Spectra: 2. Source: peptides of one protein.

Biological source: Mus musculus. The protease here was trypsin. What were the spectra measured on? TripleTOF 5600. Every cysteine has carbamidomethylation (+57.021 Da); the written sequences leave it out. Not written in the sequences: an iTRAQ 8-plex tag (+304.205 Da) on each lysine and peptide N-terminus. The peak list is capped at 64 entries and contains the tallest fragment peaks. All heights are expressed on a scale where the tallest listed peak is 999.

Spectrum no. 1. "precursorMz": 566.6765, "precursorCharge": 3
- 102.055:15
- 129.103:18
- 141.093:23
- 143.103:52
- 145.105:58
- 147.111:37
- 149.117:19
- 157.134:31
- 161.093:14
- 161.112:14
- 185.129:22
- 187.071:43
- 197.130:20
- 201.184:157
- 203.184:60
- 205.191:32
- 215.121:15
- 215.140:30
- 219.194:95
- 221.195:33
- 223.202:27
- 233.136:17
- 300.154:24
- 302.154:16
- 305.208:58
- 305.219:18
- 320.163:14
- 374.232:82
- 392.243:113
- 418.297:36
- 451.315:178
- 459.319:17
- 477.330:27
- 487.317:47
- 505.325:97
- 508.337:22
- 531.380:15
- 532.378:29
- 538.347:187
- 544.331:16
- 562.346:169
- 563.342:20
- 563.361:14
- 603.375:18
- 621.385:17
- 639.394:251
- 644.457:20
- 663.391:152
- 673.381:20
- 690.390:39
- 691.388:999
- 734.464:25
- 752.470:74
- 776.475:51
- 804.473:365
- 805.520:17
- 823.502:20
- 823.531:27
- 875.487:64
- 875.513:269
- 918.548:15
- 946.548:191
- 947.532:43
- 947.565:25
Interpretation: SLGEIAALTSK
Certainty: high, 99%
Labelled peaks: imm E = 102.06; int IA-28 = 157.13; int IA = 185.13; int GE = 187.07; int LGE = 300.15; cleaved tag = 305.21; b1 = 392.24; y1 = 451.32; a2 = 477.33; b2-18 = 487.32; b2 = 505.33; y2 = 538.35; b3-18 = 544.33; b3 = 562.35; y3-18 = 621.39; y3 = 639.39; a4 = 663.39; b4-18 = 673.38; b4 = 691.39; y4-18 = 734.46; y4 = 752.47; a5 = 776.48; b5 = 804.47; b6 = 875.51; a7 = 918.55; b7 = 946.55

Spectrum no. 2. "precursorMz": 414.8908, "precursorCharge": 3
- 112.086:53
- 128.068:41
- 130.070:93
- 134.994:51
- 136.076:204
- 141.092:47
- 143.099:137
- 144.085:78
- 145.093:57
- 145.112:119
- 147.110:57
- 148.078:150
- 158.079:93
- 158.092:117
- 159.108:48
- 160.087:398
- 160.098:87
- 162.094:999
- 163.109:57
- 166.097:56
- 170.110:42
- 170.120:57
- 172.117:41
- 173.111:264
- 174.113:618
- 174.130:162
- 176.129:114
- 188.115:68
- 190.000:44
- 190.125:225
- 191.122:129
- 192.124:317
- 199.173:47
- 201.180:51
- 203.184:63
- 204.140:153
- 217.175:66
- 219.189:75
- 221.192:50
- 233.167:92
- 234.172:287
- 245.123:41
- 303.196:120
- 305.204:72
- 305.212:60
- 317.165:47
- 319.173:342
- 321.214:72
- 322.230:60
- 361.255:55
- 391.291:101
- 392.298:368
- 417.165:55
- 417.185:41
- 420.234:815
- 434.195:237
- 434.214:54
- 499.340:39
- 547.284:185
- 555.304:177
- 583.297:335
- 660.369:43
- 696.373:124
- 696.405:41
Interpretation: DYLIDGSR
Certainty: high, 99%
Labelled peaks: imm R-17 = 112.09; imm Y = 136.08; y1-17 = 158.09; y3^2+ = 160.09; y2-17 = 245.12; cleaved tag = 305.21; y3 = 319.17; y4-17 = 417.17; b1 = 420.23; y4 = 434.20; y5 = 547.28; a2 = 555.30; b2 = 583.30; y6 = 660.37; b3 = 696.37

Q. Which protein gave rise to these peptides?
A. Vinculin (Vcl, Q64727).

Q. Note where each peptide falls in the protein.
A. DYLIDGSR (106-113), SLGEIAALTSK (434-444).

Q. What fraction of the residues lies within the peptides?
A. The coverage comes to 19 of 1066 residues, or 2%.